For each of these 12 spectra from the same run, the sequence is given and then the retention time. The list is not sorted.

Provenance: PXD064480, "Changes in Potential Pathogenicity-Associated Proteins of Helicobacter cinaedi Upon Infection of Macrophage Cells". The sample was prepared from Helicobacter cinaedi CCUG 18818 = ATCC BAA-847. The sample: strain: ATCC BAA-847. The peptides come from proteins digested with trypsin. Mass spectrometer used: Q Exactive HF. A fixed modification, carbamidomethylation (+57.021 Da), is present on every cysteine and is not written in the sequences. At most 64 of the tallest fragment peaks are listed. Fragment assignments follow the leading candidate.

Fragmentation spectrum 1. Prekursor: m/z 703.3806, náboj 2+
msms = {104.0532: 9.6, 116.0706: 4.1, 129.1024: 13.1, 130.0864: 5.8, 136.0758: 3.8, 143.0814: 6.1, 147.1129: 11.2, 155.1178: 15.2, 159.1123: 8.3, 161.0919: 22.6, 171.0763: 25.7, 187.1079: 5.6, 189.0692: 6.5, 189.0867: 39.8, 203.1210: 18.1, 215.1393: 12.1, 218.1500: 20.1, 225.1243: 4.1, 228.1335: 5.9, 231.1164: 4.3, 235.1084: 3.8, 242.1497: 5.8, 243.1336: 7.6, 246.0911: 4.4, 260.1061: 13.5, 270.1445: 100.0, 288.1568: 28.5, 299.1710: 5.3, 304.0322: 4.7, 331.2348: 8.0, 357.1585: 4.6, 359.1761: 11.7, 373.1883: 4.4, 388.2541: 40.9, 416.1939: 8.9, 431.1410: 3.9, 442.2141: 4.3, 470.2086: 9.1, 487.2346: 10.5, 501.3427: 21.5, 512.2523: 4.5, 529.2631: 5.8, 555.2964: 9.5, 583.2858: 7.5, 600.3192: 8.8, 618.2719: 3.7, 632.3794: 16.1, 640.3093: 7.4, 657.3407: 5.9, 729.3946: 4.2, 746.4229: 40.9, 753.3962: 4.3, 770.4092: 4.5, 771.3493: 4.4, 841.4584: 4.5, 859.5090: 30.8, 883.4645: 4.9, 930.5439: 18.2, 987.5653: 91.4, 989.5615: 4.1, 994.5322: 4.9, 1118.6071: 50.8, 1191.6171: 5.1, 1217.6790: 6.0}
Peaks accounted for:
imm. M: 104.0532
y1-H2O: 129.1024
y1-NH3: 130.0864
y1: 147.1129
SV-CO internal: 159.1123
a2: 161.0919
b2-H2O: 171.0763
SV internal: 187.1079
MG internal: 189.0692
b2: 189.0867
VM-CO internal: 203.1210
y2: 218.1500
IN internal: 228.1335
VM internal: 231.1164
GAI internal: 242.1497
NM internal: 246.0911
MGA internal: 260.1061
b3-H2O: 270.1445
b3: 288.1568
AIN internal: 299.1710
y3: 331.2348
INM internal: 359.1761
MGAI internal: 373.1883
y4: 388.2541
NMLG internal: 416.1939
y5: 501.3427
y6: 632.3794
y7-NH3: 729.3946
y7: 746.4229
y8: 859.5090
y9: 930.5439
y10: 987.5653
y11: 1118.6071
y12: 1217.6790
Match: TSVMGAINMLGLAK 99%
tR = 114.6 min

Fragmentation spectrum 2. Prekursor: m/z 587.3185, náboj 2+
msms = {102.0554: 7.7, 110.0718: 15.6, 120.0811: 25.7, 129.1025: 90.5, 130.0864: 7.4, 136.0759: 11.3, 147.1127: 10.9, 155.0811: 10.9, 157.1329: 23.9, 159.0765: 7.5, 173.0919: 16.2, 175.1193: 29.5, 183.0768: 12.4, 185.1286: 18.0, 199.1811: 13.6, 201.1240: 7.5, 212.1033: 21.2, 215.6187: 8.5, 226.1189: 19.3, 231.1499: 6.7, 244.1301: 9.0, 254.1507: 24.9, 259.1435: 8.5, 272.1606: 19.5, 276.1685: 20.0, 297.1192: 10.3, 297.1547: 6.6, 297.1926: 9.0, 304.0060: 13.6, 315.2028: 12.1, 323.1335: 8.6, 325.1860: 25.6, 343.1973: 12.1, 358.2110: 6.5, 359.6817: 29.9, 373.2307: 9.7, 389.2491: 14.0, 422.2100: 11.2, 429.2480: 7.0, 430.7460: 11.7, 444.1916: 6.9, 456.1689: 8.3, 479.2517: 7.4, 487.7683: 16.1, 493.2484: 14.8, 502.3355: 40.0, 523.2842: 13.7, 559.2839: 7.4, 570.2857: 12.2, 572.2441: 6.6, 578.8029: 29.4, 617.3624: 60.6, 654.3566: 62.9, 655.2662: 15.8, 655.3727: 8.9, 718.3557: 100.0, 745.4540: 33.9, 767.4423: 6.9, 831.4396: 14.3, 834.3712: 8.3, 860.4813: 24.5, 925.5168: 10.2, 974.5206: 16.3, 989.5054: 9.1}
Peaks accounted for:
y1-H2O: 129.1025
y1-NH3: 130.0864
y1: 147.1127
a2: 157.1329
b2: 185.1286
b3-H2O: 254.1507
b3: 272.1606
PQA internal: 297.1547
a4: 315.2028
b4-H2O: 325.1860
b4: 343.1973
y3-CH4SO: 358.2110
y6++: 359.6817
y3: 422.2100
y4-CH4SO: 429.2480
PQAM(ox) internal: 444.1916
y4: 493.2484
p-NH3++: 578.8029
y6-CH4SO: 654.3566
y6: 718.3557
y7-CH4SO: 767.4423
y7: 831.4396
y9-CH4SO: 925.5168
y9: 989.5054
Match: LASALPQAM(ox)QK 99%
tR = 44.2 min

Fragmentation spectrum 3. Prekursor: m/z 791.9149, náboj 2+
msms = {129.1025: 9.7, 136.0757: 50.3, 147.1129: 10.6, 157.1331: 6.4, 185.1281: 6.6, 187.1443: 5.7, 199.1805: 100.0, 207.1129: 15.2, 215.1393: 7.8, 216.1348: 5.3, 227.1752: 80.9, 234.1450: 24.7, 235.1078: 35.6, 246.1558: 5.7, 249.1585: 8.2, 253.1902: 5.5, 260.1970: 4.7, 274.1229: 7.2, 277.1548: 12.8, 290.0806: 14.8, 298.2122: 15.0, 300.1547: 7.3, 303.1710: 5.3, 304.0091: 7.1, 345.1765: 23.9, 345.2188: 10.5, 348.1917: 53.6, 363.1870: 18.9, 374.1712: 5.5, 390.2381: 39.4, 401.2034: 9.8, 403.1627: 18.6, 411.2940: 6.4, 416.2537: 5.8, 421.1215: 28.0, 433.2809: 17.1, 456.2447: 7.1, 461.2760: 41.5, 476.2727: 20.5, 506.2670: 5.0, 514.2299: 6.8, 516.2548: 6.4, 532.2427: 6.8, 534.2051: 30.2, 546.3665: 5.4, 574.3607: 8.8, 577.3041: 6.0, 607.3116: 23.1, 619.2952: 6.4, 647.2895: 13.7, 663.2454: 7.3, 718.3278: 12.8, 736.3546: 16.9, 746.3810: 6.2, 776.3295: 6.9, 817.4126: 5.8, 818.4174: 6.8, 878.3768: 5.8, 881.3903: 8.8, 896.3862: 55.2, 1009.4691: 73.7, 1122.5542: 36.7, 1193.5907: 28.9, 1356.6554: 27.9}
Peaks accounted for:
y1-H2O: 129.1025
imm. Y: 136.0757
y1: 147.1129
AI-CO internal: 157.1331
AI internal: 185.1281
a2: 199.1805
YA-CO internal: 207.1129
y2-H2O: 216.1348
b2: 227.1752
y2: 234.1450
YA internal: 235.1078
LY-CO internal: 249.1585
LC internal: 274.1229
LY internal: 277.1548
CE internal: 290.0806
AIL internal: 298.2122
y3-H2O: 345.1765
LYA internal: 348.1917
y3: 363.1870
b3: 390.2381
LCE internal: 403.1627
CEM internal: 421.1215
a4: 433.2809
b4: 461.2760
y4: 476.2727
LCEM internal: 534.2051
a5: 546.3665
b5: 574.3607
y5: 607.3116
y6: 736.3546
y7-H2O: 878.3768
y7: 896.3862
y8: 1009.4691
y9: 1122.5542
y10: 1193.5907
y11: 1356.6554
Match: ILYAILCEMIESK 99%
tR = 120.9 min

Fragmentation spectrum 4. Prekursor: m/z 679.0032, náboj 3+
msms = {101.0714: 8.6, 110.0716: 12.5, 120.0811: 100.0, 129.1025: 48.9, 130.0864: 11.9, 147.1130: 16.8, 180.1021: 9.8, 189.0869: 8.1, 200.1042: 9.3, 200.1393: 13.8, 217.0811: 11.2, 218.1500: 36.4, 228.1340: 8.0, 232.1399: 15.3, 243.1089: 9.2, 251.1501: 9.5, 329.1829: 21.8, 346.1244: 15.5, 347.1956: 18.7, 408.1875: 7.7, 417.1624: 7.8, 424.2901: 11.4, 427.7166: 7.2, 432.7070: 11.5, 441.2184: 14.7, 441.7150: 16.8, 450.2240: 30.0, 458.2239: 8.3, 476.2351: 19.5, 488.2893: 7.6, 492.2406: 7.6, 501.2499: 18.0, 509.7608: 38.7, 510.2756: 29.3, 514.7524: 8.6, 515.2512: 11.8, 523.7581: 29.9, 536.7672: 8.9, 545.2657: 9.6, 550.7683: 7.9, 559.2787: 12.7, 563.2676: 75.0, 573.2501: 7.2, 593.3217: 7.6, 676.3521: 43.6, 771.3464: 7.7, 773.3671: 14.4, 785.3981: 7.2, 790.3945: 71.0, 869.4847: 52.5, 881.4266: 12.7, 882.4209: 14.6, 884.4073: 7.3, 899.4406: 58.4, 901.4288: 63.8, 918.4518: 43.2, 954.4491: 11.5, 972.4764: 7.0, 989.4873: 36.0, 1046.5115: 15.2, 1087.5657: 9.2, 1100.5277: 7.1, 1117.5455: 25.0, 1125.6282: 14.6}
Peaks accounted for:
imm. Q: 101.0714
imm. H: 110.0716
imm. F: 120.0811
y1-H2O: 129.1025
y1-NH3: 130.0864
y1: 147.1130
TS internal: 189.0869
AQ internal: 200.1042
y2-H2O: 200.1393
SE internal: 217.0811
y2: 218.1500
NL internal: 228.1340
QN internal: 243.1089
LH internal: 251.1501
y3-H2O: 329.1829
SEE internal: 346.1244
y3: 347.1956
SEEA internal: 417.1624
b8-H2O++: 441.2184
b8-NH3++: 441.7150
b8++: 450.2240
y4-H2O: 458.2239
y4: 476.2351
b9-H2O++: 514.7524
b9++: 523.7581
b10-NH3++: 550.7683
b10++: 559.2787
y5: 563.2676
b5-H2O: 593.3217
y6: 676.3521
y7-NH3: 773.3671
b7: 785.3981
y7: 790.3945
b8-H2O: 881.4266
b8-NH3: 882.4209
b8: 899.4406
y8-NH3: 901.4288
y8: 918.4518
y9: 989.4873
b9: 1046.5115
b10-NH3: 1100.5277
b10: 1117.5455
Match: KMLHTSSNFAQNLSEEAK 99%
tR = 55.1 min

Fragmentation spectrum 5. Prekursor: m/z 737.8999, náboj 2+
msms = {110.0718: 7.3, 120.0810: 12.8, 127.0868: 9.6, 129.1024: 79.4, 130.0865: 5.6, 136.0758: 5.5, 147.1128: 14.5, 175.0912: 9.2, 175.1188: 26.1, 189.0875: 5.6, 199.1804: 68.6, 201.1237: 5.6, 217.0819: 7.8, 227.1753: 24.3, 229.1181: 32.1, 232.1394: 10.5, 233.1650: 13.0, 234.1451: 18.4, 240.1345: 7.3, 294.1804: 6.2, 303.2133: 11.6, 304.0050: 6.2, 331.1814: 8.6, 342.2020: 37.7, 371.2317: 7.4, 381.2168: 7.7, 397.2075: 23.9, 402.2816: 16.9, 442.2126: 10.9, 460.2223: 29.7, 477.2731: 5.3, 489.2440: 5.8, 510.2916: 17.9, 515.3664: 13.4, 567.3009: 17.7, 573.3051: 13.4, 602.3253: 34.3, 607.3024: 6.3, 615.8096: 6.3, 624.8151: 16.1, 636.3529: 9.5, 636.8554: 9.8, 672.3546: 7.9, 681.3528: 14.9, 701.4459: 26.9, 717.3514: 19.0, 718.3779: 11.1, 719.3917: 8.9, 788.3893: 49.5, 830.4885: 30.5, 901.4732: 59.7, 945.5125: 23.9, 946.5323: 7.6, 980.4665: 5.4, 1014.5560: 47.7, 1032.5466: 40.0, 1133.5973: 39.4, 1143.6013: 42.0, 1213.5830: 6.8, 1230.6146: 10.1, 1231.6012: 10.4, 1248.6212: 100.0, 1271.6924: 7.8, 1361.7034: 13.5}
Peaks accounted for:
y1: 175.1188
TS internal: 189.0875
a2: 199.1804
LD-CO internal: 201.1237
DT internal: 217.0819
b2: 227.1753
LD internal: 229.1181
y2: 303.2133
b3: 342.2020
y3: 402.2816
y4: 515.3664
y9++: 567.3009
y10-H2O++: 615.8096
y10++: 624.8151
y11-H2O++: 672.3546
y11++: 681.3528
y5: 701.4459
y6: 830.4885
y7: 945.5125
y8: 1032.5466
y9: 1133.5973
y10-H2O: 1230.6146
y10-NH3: 1231.6012
y10: 1248.6212
y11: 1361.7034
Match: ILDTSDEWIVKR 99%
Probably co-isolated: AMKEILADIQEGR, charge 2, m/z 737.39; its peaks: y2 232.1394, b3 331.1814, b4 460.2223, y4 489.2440, b5 573.3051, y5 602.3253, y6 717.3514, y7 788.3893, y8 901.4732, y9 1014.5560, y10 1143.6013, y11 1271.6924
tR = 79.1 min

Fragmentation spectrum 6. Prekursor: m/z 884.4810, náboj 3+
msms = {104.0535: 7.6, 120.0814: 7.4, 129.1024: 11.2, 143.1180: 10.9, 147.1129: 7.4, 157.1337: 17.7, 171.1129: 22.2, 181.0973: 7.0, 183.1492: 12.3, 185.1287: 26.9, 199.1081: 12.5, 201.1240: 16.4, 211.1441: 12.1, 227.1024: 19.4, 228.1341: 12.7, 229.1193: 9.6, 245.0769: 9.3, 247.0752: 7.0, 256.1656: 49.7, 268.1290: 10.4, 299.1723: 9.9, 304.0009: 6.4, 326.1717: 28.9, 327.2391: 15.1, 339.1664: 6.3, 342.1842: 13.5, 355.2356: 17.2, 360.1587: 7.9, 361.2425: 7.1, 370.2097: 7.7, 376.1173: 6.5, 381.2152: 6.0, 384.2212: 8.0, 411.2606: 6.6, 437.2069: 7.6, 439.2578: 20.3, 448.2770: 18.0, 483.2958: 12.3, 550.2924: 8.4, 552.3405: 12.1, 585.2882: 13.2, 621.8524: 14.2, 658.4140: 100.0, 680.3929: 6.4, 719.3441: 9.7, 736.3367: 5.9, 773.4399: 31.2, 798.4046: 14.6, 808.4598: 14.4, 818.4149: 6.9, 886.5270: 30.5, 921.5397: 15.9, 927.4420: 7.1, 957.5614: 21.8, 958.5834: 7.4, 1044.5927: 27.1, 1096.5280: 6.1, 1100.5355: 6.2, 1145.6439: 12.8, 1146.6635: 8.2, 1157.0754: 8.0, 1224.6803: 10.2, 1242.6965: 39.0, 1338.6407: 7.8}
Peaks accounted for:
imm. M: 104.0535
y1-H2O: 129.1024
AV-CO internal: 143.1180
y1: 147.1129
a2: 157.1337
AV internal: 171.1129
PT-H2O internal: 181.0973
PI-CO internal: 183.1492
b2: 185.1287
PT internal: 199.1081
IS internal: 201.1240
PI internal: 211.1441
PE internal: 227.1024
VQ internal: 228.1341
EV internal: 229.1193
DE internal: 245.0769
MD internal: 247.0752
b3: 256.1656
AVQ internal: 299.1723
PEV internal: 326.1717
a4: 327.2391
b4: 355.2356
LMD internal: 360.1587
y3: 361.2425
MDE internal: 376.1173
PEVI internal: 439.2578
y4: 448.2770
b5: 483.2958
PEVIL internal: 552.3405
PTSALD internal: 585.2882
y12++: 621.8524
y6: 658.4140
y7: 773.4399
b8: 808.4598
y8: 886.5270
b9: 921.5397
y9: 957.5614
y10: 1044.5927
y11: 1145.6439
y12-H2O: 1224.6803
y12: 1242.6965
Match: ALAVQPEVILMDEPTSALDPISTLK 99%
tR = 122.3 min

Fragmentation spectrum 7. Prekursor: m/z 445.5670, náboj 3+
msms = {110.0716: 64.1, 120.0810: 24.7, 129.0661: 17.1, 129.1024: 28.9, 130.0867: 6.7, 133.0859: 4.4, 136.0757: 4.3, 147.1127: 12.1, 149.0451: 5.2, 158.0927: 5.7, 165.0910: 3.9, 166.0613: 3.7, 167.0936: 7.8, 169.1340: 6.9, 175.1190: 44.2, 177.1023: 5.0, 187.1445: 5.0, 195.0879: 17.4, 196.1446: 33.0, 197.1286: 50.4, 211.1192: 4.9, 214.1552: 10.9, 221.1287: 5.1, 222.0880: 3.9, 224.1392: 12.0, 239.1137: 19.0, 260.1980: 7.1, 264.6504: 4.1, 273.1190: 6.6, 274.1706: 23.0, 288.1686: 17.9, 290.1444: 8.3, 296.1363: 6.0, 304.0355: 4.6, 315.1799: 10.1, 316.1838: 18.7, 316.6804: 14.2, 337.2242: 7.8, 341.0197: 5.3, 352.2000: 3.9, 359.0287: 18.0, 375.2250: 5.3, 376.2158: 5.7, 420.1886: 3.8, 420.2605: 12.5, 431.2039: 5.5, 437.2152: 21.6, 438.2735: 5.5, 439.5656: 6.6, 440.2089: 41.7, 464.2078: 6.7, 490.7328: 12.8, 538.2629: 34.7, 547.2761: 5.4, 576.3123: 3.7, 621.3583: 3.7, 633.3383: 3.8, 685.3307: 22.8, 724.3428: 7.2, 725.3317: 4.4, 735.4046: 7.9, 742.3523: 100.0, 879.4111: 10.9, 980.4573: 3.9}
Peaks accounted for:
imm. H: 110.0716
imm. F: 120.0810
y1-NH3: 158.0927
HG-CO internal: 167.0936
y1: 175.1190
HG internal: 195.0879
TH-CO internal: 211.1192
a2: 214.1552
b2-H2O: 224.1392
TH internal: 239.1137
y2-NH3: 273.1190
b5-H2O++: 288.1686
y2: 290.1444
THG internal: 296.1363
b6-H2O++: 316.6804
b3-H2O: 337.2242
LTH internal: 352.2000
y3-NH3: 420.1886
y7-H2O++: 431.2039
y3: 437.2152
b4-H2O: 438.2735
p-H2O+++: 439.5656
y7++: 440.2089
y8++: 490.7328
y4: 538.2629
y9++: 547.2761
b5-NH3: 576.3123
b6-NH3: 633.3383
y5: 685.3307
y6-H2O: 724.3428
y6-NH3: 725.3317
y6: 742.3523
y7: 879.4111
y8: 980.4573
Match: QILTHGFTFDR 99%
tR = 73.7 min

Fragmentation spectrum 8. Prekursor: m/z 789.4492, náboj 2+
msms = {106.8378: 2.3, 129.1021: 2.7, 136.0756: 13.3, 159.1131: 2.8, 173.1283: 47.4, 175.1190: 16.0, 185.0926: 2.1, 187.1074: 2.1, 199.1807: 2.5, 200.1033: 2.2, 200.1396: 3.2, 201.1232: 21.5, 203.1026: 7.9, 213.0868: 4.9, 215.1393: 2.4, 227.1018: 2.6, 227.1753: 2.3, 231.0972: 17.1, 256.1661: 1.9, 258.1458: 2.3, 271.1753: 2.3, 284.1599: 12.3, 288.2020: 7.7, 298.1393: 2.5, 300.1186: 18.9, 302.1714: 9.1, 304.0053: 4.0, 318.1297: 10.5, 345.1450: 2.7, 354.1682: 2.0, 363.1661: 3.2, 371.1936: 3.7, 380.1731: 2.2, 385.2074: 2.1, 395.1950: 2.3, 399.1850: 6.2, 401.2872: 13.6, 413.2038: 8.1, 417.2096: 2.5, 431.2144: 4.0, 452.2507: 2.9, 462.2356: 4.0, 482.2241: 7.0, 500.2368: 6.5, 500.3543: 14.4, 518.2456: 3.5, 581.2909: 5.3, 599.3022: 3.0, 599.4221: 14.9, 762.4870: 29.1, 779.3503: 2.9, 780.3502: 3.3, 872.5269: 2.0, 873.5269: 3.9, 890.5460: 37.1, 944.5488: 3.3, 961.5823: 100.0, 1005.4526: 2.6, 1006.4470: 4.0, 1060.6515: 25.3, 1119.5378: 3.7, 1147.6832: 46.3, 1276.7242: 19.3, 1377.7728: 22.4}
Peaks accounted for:
imm. Y: 136.0756
SV-CO internal: 159.1131
a2: 173.1283
y1: 175.1190
SV internal: 187.1074
LL-CO internal: 199.1807
AQ internal: 200.1033
b2: 201.1232
TE-CO internal: 203.1026
TE-H2O internal: 213.0868
IT internal: 215.1393
LL internal: 227.1753
TE internal: 231.0972
SVA internal: 258.1458
y2-NH3: 271.1753
b3-H2O: 284.1599
y2: 288.2020
TES-H2O internal: 300.1186
b3: 302.1714
TES internal: 318.1297
AQY internal: 363.1661
y3: 401.2872
b4-H2O: 413.2038
b4: 431.2144
VAQY internal: 462.2356
b5-H2O: 500.2368
y4: 500.3543
b5: 518.2456
b6-H2O: 599.3022
y5: 599.4221
y6: 762.4870
y7-NH3: 873.5269
y7: 890.5460
y8-NH3: 944.5488
y8: 961.5823
y9: 1060.6515
y10: 1147.6832
y11: 1276.7242
y12: 1377.7728
Match: SITESVAQYVVLLR 99%
tR = 118.0 min

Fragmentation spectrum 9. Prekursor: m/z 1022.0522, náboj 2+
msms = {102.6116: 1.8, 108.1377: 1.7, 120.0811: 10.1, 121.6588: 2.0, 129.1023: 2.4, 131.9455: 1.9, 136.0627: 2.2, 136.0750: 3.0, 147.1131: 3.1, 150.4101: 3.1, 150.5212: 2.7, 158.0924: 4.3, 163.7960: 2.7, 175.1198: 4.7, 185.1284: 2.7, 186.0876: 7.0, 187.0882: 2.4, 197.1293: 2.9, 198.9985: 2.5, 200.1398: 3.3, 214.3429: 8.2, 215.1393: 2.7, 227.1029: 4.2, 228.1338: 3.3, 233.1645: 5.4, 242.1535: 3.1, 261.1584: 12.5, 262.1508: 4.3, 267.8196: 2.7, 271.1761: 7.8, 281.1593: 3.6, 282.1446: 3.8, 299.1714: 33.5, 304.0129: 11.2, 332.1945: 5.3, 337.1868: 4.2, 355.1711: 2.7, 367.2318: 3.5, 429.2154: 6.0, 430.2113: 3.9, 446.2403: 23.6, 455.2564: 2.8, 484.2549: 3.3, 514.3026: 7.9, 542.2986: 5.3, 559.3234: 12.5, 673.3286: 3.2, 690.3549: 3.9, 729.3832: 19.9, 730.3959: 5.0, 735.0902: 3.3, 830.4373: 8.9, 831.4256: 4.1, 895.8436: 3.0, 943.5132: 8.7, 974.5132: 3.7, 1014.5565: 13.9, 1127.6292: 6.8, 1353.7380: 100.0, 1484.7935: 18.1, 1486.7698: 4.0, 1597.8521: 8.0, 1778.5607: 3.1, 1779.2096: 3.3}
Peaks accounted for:
imm. F: 120.0811
a2: 158.0924
y1: 175.1198
AL internal: 185.1284
b2: 186.0876
LT-H2O internal: 197.1293
LT internal: 215.1393
PE internal: 227.1029
LF-CO internal: 233.1645
LF internal: 261.1584
y2: 262.1508
a3: 271.1761
b3-H2O: 281.1593
b3-NH3: 282.1446
b3: 299.1714
ALF internal: 332.1945
b4-NH3: 429.2154
b4: 446.2403
b5-NH3: 542.2986
b5: 559.3234
b6-NH3: 673.3286
b6: 690.3549
y6: 729.3832
y7: 830.4373
y8: 943.5132
y9: 1014.5565
y10: 1127.6292
y12: 1353.7380
y13: 1484.7935
y14: 1597.8521
Match: NALFLMPEIALTPQIESR 99%
tR = 122.5 min

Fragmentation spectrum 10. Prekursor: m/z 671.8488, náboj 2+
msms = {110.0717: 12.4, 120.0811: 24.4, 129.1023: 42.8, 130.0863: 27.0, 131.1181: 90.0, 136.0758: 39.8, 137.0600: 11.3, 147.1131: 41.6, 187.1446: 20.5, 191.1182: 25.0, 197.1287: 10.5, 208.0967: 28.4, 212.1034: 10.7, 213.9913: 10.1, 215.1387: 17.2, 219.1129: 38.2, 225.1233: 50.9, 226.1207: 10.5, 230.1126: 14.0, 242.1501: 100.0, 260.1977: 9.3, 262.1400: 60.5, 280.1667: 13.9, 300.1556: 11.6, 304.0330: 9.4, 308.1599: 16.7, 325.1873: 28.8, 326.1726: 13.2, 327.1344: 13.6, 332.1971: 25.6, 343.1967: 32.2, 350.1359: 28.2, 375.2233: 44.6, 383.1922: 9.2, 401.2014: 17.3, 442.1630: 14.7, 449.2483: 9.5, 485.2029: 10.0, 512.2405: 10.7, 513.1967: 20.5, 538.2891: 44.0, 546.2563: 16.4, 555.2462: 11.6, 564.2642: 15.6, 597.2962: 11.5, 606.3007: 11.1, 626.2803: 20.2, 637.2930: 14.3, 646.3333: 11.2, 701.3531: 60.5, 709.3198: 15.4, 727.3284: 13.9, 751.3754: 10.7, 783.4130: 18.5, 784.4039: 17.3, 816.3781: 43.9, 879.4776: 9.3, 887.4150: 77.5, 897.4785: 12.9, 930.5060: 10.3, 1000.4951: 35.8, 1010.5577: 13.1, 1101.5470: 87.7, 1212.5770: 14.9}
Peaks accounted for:
y1-H2O: 129.1023
y1-NH3: 130.0863
imm. Y: 136.0758
y1: 147.1131
TL-CO internal: 187.1446
TL-H2O internal: 197.1287
QT-H2O internal: 212.1034
TL internal: 215.1387
b2-NH3: 225.1233
QT internal: 230.1126
b2: 242.1501
y2: 262.1400
LAD internal: 300.1556
b3-H2O: 325.1873
b3-NH3: 326.1726
YY internal: 327.1344
b3: 343.1967
ADY internal: 350.1359
y3: 375.2233
TLAD internal: 401.2014
DYY internal: 442.1630
ADYY internal: 513.1967
y4: 538.2891
DYYI internal: 555.2462
y10-H2O++: 606.3007
y5: 701.3531
y6: 816.3781
y7: 887.4150
y8: 1000.4951
y9: 1101.5470
y10-NH3: 1212.5770
Match: LQTLADYYIDK 99%
tR = 90.9 min

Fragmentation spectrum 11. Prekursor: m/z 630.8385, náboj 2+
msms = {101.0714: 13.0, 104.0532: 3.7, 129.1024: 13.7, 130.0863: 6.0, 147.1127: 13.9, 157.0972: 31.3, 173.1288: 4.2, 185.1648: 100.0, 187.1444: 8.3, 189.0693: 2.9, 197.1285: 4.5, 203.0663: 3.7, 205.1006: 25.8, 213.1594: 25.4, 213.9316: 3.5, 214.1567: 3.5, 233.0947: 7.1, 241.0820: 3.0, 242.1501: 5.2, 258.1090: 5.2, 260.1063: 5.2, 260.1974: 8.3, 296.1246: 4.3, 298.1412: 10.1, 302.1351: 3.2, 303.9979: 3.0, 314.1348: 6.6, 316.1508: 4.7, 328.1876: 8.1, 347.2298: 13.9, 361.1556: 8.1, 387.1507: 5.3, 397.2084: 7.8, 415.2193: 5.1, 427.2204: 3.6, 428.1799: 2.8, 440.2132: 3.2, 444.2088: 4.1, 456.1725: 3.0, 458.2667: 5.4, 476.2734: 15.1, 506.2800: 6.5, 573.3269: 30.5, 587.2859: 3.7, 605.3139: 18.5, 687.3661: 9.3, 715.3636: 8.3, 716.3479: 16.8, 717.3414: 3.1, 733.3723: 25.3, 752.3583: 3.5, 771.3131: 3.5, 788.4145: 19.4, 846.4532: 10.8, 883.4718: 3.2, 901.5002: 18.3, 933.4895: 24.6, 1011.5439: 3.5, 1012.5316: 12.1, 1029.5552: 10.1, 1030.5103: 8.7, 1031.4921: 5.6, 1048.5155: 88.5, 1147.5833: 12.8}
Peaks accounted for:
imm. Q: 101.0714
y1-H2O: 129.1024
y1-NH3: 130.0863
y1: 147.1127
a2: 185.1648
DS internal: 203.0663
b2: 213.1594
IQ-CO internal: 214.1567
IQ internal: 242.1501
QE internal: 258.1090
y2: 260.1974
DSI-H2O internal: 298.1412
VDS internal: 302.1351
DSI internal: 316.1508
b3: 328.1876
y3: 347.2298
QEE internal: 387.1507
b4-H2O: 397.2084
b4: 415.2193
DSIQ internal: 444.2088
y4: 476.2734
y5: 605.3139
y6-H2O: 715.3636
y6-NH3: 716.3479
y6: 733.3723
y7: 846.4532
y8: 933.4895
y9-H2O: 1030.5103
y9-NH3: 1031.4921
y9: 1048.5155
y10: 1147.5833
Match: LVDSIQEESLK 99%
Probably co-isolated: TMQLTNPSEIK, charge 2, m/z 631.33; its peaks: b2 233.0947, b3 361.1556, y5 573.3269, y6 687.3661, y7 788.4145, y8 901.5002, y9 1029.5552
tR = 62.9 min

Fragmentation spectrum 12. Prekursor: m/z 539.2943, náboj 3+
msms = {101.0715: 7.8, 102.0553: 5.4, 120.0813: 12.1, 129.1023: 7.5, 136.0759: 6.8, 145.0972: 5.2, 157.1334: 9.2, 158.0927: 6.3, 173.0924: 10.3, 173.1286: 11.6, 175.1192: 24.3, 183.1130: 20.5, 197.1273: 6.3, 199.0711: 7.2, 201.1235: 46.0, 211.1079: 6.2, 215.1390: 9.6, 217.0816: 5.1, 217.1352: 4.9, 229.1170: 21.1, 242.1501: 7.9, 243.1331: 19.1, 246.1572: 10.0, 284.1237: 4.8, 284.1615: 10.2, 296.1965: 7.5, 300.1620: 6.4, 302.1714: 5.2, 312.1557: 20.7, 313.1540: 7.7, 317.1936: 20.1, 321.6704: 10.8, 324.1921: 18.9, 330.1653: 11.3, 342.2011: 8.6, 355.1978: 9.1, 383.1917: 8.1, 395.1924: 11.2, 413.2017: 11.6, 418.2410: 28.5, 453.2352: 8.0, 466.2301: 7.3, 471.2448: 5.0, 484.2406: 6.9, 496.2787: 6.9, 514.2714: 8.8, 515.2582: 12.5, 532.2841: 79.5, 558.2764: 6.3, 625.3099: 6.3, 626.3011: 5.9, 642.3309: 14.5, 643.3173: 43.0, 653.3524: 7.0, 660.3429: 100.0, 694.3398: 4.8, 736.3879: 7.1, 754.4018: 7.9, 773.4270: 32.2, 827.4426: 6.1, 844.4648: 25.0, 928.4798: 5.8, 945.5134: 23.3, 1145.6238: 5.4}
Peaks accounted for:
imm. Q: 101.0715
a1: 102.0553
TA-CO internal: 145.0972
y1-NH3: 158.0927
TA internal: 173.0924
y1: 175.1192
IT-H2O internal: 197.1273
ES-H2O internal: 199.0711
a2: 201.1235
b2-H2O: 211.1079
IT internal: 215.1390
ES internal: 217.0816
b2: 229.1170
IQ internal: 242.1501
IE internal: 243.1331
y2: 246.1572
SIT-H2O internal: 284.1615
SIT internal: 302.1714
IES-H2O internal: 312.1557
y3: 317.1936
y6-H2O++: 321.6704
b3-H2O: 324.1921
IES internal: 330.1653
b3: 342.2011
y4: 418.2410
b4-H2O: 453.2352
b4: 471.2448
y14+++: 496.2787
y5-H2O: 514.2714
y5-NH3: 515.2582
y5: 532.2841
b5: 558.2764
y6-H2O: 642.3309
y6-NH3: 643.3173
b6-H2O: 653.3524
y6: 660.3429
b7-H2O: 754.4018
y7: 773.4270
y8-NH3: 827.4426
y8: 844.4648
y9-NH3: 928.4798
y9: 945.5134
y11: 1145.6238
Match: EVIESITAIQNTAAR 99%
tR = 87.8 min